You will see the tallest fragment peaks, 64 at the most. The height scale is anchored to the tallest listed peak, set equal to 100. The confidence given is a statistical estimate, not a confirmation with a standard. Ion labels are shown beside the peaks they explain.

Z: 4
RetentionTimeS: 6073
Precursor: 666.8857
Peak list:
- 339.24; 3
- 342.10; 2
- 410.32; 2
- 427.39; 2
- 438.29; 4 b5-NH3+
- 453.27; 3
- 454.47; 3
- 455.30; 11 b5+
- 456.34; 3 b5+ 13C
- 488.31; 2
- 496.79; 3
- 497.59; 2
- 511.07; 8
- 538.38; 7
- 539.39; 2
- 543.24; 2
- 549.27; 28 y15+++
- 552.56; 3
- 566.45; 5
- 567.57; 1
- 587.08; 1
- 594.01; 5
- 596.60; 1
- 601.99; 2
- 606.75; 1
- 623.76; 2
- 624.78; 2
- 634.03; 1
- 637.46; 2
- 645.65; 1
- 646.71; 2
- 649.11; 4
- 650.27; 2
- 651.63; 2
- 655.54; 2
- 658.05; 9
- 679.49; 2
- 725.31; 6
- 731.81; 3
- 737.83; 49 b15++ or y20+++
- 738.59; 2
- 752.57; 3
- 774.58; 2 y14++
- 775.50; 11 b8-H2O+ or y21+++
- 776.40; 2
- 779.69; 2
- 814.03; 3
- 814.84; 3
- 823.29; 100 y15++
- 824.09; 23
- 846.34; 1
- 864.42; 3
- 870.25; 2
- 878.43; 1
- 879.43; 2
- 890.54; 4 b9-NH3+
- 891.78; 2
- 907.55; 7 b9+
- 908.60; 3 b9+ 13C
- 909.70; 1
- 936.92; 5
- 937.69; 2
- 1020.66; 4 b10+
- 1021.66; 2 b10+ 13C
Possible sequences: {"VGNALPLQNIPVGTVVH[Carbamidomethyl]NIELKPGK": 0.20, "VGNALPLQNIPVGTVVHNIELK[Carbamidomethyl]PGK": 0.10, "VGNALPLQNIPVGTVVHNIE[Carbamidomethyl]LKPGK": 0.05}
Localization is not certain.

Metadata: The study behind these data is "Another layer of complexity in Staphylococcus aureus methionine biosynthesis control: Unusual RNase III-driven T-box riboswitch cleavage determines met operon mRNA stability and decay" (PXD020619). The material is from Staphylococcus aureus subsp. aureus str. Newman. Experimental condition: strain: Newman; material: cells; medium: chemically defined medium without methionine; treatment: methionine addition after methionine deprivation; dose: 10 mM methionine; time: 60 min after methionine addition; method: Orbitrap Elite, label-free. Peptides were generated by digestion with trypsin. The experiment used CID for fragmentation. Expect fragment mass errors of up to 0.5 m/z.